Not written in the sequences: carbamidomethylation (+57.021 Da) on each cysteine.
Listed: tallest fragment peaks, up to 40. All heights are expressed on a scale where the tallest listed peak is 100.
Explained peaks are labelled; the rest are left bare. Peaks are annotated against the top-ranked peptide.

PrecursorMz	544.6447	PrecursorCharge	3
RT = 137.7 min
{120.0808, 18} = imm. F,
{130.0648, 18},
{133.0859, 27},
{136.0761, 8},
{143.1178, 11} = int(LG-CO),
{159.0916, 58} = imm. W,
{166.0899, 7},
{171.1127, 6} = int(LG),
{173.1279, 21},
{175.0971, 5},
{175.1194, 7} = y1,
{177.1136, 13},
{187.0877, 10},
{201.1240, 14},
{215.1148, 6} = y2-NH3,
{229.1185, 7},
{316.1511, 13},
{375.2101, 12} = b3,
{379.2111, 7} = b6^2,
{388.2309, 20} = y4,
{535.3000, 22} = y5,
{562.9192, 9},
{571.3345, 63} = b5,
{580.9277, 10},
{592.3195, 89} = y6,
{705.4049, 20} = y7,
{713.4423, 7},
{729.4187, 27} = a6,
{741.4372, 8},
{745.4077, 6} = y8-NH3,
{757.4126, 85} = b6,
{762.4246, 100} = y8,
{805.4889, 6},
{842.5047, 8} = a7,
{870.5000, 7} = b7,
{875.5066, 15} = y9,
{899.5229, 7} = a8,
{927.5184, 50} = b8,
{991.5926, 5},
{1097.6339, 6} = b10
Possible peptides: {"RAFPVWLGIGFGVGR": "99%"}
Modified residues: none
Theoretical neutral mass: 1630.9096 Da
Error: +1.6 ppm
Share of listed intensity explained: 78%
Bonds covered: 9 of 14
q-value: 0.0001
From protein: MICOS complex subunit MIC10 (MIC10, Q96VH5)
Species: Saccharomyces cerevisiae
Residues the ladder does not order: R1-F3, P4-V5, G12-G14

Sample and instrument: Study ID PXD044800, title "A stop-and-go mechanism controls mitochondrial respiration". Sample organism: Saccharomyces cerevisiae. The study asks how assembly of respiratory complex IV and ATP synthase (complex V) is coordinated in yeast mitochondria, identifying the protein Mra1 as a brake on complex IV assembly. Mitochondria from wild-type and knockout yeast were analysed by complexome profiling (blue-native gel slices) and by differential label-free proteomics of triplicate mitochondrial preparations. The digestion used trypsin. Acquired on Orbitrap Exploris 480.